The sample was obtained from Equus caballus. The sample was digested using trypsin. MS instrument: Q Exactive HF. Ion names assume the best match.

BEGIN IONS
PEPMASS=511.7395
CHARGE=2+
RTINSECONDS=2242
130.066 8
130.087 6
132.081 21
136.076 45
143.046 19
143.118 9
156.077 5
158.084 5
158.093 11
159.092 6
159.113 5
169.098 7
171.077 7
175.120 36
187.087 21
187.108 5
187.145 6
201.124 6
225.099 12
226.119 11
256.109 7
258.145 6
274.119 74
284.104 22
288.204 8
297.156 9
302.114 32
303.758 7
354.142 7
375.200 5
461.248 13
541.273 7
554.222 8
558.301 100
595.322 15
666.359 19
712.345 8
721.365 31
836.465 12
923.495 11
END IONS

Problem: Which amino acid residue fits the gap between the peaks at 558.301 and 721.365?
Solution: The step is 163.064; tyrosine (Y) has residue mass 163.063 and matches it.

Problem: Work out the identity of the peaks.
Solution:
y1 +R	175.120
y4 +AQS	461.248
y5 +P	558.301
y6 +Y	721.365
b2 +DW	302.114
y1-NH3	158.093
y5-NH3	541.273
b2-H2O	284.104
a2	274.119
int(PA)	169.098
int(PAQ)	297.156
imm(Y)	136.076
imm(W)	159.092

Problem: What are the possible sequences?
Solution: DWYPAQSR
How sure: 99%
Other possibilities: none close

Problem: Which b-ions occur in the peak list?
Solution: b2.

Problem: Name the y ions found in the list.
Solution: y1, y4, y5 and y6.

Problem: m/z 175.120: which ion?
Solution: m/z 175.120 = y1; the last residue (R), charge 1+.

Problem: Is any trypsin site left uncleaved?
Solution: No missed sites.